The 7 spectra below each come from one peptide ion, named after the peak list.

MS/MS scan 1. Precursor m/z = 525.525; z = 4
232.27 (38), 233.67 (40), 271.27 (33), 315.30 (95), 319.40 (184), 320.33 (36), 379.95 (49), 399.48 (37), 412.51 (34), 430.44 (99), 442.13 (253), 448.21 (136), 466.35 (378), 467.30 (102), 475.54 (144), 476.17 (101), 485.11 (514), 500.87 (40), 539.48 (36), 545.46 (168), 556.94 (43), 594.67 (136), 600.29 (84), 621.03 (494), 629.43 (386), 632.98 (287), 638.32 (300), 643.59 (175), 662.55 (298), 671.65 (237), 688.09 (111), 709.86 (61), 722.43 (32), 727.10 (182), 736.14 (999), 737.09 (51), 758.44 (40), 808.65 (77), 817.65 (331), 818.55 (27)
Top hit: SGGKKQELIDALTEYFSGR
P(correct): 90%
Modified residues: none
Ion assignments:
232.27 y2
233.67 y4²⁺
315.30 y5²⁺
319.40 y3
379.95 y6²⁺
430.44 y7²⁺ or a5
448.21 b13³⁺ or y4-H2O
466.35 y4
467.30 y4 isotope
545.46 b15³⁺
594.67 b16³⁺
621.03 b12²⁺
629.43 y5
662.55 b13-H2O²⁺
671.65 b13²⁺ or y18³⁺
727.10 b14-H2O²⁺
736.14 b14²⁺
758.44 y6
808.65 b15-H2O²⁺
817.65 b15²⁺

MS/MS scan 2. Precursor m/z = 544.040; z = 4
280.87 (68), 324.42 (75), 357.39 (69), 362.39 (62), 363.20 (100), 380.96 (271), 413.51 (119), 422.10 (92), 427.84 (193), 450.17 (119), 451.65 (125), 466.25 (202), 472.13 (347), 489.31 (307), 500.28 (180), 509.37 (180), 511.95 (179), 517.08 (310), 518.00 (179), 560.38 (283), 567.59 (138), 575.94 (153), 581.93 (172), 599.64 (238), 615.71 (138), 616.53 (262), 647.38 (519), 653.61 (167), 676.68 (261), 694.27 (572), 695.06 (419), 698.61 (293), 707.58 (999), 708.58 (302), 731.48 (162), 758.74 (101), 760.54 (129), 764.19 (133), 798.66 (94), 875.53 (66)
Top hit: RPLQVHHSNQTDLSAWRK
P(correct): 99%
Modified residues: none
Ion assignments:
280.87 y4²⁺
324.42 y5²⁺
380.96 y6²⁺
472.13 b12³⁺
489.31 y3
560.38 y4
599.64 b10²⁺
647.38 y5
653.61 y11²⁺
676.68 b17³⁺
698.61 b12-H2O²⁺
707.58 b12²⁺
731.48 b6
760.54 y6
764.19 b13²⁺
798.66 b14-H2O²⁺
875.53 y7

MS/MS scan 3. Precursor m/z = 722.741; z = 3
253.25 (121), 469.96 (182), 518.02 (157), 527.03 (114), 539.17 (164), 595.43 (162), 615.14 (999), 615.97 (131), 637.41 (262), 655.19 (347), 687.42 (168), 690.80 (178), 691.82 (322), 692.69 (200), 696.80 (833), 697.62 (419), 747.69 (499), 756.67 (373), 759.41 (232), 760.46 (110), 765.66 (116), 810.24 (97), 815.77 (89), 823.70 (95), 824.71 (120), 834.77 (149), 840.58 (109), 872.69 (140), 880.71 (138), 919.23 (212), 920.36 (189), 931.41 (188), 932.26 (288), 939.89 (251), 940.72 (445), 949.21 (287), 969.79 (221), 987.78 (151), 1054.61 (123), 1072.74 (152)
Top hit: IRPNREGDREAIVSALLTR
P(correct): 90%
Modified residues: none
Ion assignments:
253.25 b2-NH3
469.96 b8²⁺ or b12³⁺
615.14 y11²⁺
637.41 b5
756.67 y14-H2O²⁺
759.41 y7
760.46 y7 isotope
765.66 y14²⁺
872.69 y8
880.71 b16-H2O²⁺
949.21 y17²⁺
987.78 b18-H2O²⁺
1072.74 y10

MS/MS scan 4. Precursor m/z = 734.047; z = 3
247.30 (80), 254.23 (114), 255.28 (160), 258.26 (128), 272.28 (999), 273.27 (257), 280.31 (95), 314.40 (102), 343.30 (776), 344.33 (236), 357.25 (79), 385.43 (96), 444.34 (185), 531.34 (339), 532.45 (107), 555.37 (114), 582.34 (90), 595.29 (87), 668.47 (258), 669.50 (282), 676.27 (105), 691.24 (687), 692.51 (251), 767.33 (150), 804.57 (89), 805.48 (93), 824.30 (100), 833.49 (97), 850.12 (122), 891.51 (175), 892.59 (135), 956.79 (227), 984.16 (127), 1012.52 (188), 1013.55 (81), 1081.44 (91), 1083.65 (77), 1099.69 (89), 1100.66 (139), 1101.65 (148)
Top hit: VVDLQLGGTESPLSLC(+57.02)STAPR
P(correct): 99%
Modified residues: carbamidomethylation on C16
Ion assignments:
254.23 y2-H2O
255.28 y2-NH3
272.28 y2
343.30 y3
444.34 y4
531.34 y5
532.45 y5 isotope
555.37 b5
595.29 y11²⁺
668.47 b6
691.24 y6
767.33 y15²⁺
804.57 y7
891.51 y8
1012.52 b10
1083.65 y10-H2O
1099.69 b11
1101.65 y10

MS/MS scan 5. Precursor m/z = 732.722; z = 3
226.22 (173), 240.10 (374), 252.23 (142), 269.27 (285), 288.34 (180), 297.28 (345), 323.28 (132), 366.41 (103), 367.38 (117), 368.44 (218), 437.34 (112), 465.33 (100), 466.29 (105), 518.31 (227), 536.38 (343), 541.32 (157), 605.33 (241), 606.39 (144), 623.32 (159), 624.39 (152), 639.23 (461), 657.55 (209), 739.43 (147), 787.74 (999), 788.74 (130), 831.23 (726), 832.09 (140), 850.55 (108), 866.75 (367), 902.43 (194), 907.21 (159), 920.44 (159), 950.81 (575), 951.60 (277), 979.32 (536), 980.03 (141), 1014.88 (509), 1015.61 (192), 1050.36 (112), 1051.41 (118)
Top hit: PAAGPAASPAEPQAPAAAEPLRR
P(correct): 99%
Modified residues: none
Ion assignments:
240.10 b3
297.28 b4
465.33 b6
518.31 b7-H2O
536.38 b7
541.32 y4
605.33 b8-H2O
623.32 b8
639.23 y12²⁺
657.55 b15²⁺
787.74 y15²⁺
831.23 y16²⁺
866.75 y17²⁺
902.43 b11-H2O or y18²⁺
920.44 b11
950.81 y19²⁺
979.32 y20²⁺
1014.88 y21²⁺
1050.36 y22²⁺

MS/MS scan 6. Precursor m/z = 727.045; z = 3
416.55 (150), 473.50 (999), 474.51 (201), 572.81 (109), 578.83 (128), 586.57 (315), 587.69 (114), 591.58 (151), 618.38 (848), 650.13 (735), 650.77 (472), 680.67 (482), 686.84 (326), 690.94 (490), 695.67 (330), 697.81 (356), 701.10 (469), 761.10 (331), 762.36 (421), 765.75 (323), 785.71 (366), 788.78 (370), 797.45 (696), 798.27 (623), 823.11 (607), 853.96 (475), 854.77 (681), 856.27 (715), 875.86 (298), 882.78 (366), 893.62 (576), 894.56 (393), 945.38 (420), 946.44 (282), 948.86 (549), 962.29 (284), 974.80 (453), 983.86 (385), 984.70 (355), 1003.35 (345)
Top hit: AC(+57.02)TEEGSPLPPAALGAALGQLR
P(correct): 90%
Modified residues: carbamidomethylation on C2
Ion assignments:
416.55 y3
473.50 y4
474.51 y4 isotope
586.57 y5
587.69 y5 isotope
591.58 b5
762.36 b16²⁺
785.71 y8
797.45 b17²⁺
853.96 b18²⁺
882.78 b19²⁺
974.80 y20²⁺
1003.35 b21²⁺

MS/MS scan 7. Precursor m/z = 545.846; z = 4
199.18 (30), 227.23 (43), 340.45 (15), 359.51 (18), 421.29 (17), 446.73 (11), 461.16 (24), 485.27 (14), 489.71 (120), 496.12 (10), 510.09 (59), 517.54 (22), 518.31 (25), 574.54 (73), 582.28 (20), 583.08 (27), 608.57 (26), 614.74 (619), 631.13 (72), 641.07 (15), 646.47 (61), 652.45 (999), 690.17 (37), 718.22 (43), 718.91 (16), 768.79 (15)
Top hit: LILPLKEILETTTSLKIVR
P(correct): 90%
Modified residues: none
Ion assignments:
199.18 a2
227.23 b2
510.09 y9²⁺
517.54 b9²⁺
574.54 y10²⁺
614.74 y16³⁺
631.13 y11²⁺
652.45 y17³⁺

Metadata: The sample originates from Gallus gallus. Enzyme used for proteolysis: trypsin. Spectrometer: LTQ Orbitrap Velos. Fragment masses are of low resolution, good to about 0.5 m/z.